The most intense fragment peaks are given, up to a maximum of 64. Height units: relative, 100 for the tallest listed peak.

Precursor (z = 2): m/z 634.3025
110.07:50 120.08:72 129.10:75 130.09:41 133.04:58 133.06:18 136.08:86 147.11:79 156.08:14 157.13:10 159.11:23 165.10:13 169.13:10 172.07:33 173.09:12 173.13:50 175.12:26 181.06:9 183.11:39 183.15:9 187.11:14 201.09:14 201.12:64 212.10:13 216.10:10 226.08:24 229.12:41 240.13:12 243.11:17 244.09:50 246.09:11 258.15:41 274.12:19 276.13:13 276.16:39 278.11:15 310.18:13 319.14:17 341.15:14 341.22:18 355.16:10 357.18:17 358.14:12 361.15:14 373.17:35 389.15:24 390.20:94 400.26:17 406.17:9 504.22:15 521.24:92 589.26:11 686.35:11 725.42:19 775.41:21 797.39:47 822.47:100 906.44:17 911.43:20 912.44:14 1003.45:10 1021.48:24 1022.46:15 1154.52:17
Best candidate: LDQNYLMNEK
Probability correct: 0.99
Not ruled out: nothing close
Modified residues: none
Chemical formula: C54H86N14O19S
Calculated monoisotopic mass: 1266.5914 Da
Error: -0.8 ppm
Explained intensity: 51%
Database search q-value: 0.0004
Measured neutral mass: 1266.590 Da
Residues whose order the peaks leave open: Y5-L6
Labelled peaks:
mz,ion
390.20,y3
521.24,y4
136.08,imm(Y)
147.11,y1
129.10,y1-H2O
201.12,a2
244.09,int. DQ
797.39,y6
130.09,y1-NH3
258.15,y2-H2O
229.12,b2
276.16,y2
373.17,y3-NH3
1021.48,y8-H2O
911.43,y7
1154.52,y9
357.18,b3
243.11,int. QN
1022.46,y8-NH3
278.11,int. NY
358.14,int. DQN
246.09,int. MN
216.10,int. DQ-CO
406.17,int. QNY

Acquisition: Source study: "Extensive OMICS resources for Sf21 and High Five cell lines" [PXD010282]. Species listed for the study: Spodoptera frugiperda and Trichoplusia ni. Sample details: strain: Sf21; material: cells; extract: tryptic peptides, high pH reversed-phase prefractionated; method: MaxQuant Andromeda peak list, HCD FTMS. The sample was digested using trypsin. Fragment peaks have been charge-reduced to 1+ wherever their charge could be determined.